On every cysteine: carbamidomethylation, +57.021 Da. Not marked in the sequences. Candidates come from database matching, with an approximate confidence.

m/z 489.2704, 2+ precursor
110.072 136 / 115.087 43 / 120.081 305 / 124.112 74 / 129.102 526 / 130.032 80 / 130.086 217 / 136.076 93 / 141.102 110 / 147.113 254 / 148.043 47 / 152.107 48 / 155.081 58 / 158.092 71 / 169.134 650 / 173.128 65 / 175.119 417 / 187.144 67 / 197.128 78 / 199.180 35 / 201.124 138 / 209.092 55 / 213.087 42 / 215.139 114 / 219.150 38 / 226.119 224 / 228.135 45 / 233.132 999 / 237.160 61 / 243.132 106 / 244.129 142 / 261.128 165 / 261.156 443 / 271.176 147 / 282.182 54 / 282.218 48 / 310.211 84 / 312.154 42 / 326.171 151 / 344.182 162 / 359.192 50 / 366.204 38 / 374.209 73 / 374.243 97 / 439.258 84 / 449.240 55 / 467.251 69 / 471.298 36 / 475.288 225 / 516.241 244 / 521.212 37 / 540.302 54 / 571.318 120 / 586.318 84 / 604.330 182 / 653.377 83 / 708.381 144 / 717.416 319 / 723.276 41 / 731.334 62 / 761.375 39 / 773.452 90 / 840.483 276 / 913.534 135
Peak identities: a2 (233.132); y1-H2O (129.102); y2 (261.156); y6 (717.416); y1 (147.113); y4 (475.288); y1-NH3 (130.086); y5 (604.330); b2 (261.128); internal-LET (344.182); internal-LET-H2O (326.171); y2-NH3 (244.129); y3 (374.243); y5-H2O (586.318); b3-CH4SO (310.211); b4-CH4SO (439.258); b2-CH4SO (197.128); b3 (374.209); b5-CH4SO (540.302)
Best hit: M[Oxidation]ILETLNK (99%)
Monoisotopic mass: 976.5263 Da; Precursor error: -0.1 ppm; Cleavages seen: 6 of 7; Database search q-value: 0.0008; Measured neutral mass: 976.526 Da; Order taken from the database: M1-I2

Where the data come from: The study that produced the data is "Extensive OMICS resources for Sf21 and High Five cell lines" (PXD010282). Species listed for the study: Spodoptera frugiperda and Trichoplusia ni. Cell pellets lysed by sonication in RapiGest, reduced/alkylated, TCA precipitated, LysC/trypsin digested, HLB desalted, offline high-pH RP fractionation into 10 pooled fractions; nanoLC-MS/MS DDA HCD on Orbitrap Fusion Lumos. The sample: strain: Sf21; material: cells; extract: tryptic peptides, high pH reversed-phase prefractionated; method: MaxQuant Andromeda peak list, HCD FTMS. Protein cleavage by trypsin. These are deconvoluted peaks, so an ion of higher charge, the precursor included, can appear at its 1+ m/z.